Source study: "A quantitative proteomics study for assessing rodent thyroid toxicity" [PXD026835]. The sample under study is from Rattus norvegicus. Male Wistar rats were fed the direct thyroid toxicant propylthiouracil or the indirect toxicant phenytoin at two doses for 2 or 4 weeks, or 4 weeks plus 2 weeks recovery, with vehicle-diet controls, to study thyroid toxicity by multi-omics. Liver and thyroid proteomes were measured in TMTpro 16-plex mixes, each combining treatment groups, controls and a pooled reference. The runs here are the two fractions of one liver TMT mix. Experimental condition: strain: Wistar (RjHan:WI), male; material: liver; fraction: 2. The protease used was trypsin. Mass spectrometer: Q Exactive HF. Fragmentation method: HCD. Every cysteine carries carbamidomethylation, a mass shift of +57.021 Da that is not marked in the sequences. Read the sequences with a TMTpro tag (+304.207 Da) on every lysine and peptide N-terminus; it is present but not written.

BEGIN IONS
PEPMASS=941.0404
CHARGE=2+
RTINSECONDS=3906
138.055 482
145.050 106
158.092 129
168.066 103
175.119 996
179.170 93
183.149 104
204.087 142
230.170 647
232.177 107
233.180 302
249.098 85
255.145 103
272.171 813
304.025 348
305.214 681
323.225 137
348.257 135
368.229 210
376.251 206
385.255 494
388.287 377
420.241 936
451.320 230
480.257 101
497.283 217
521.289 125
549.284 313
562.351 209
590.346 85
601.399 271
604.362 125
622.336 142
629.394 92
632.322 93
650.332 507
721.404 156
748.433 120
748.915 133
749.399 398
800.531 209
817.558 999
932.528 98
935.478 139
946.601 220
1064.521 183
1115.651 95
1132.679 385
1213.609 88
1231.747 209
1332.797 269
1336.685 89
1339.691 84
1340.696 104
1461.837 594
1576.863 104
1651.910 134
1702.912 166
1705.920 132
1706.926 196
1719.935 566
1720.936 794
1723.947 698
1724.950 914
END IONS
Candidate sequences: {"DETVWEKPLR": "99%"}
Mods: only the fixed ones
Matched intensity: 49%
Backbone bonds with an ion: 8 of 9
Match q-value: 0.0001
Precursor neutral mass: 1880.066 Da
Stretches of unproven order: P8-L9
Peak annotations: 158.092 = y(1)-NH3, 175.119 = y(1), 305.214 = whole tag, 368.229 = y(3)-NH3, 385.255 = y(3), 420.241 = b(1), 521.289 = a(2), 549.284 = b(2), 562.351 = internal EK, 622.336 = a(3), 632.322 = b(3)-H2O, 650.332 = b(3), 721.404 = a(4), 748.433 = internal WEK, 748.915 = b(7)^2, 749.399 = b(4), 800.531 = y(4)-NH3, 817.558 = y(4), 932.528 = parent-NH3^2, 935.478 = b(5), 946.601 = y(5), 1064.521 = b(6), 1115.651 = y(6)-NH3, 1132.679 = y(6), 1231.747 = y(7), 1332.797 = y(8), 1461.837 = y(9), 1576.863 = b(8)-NH3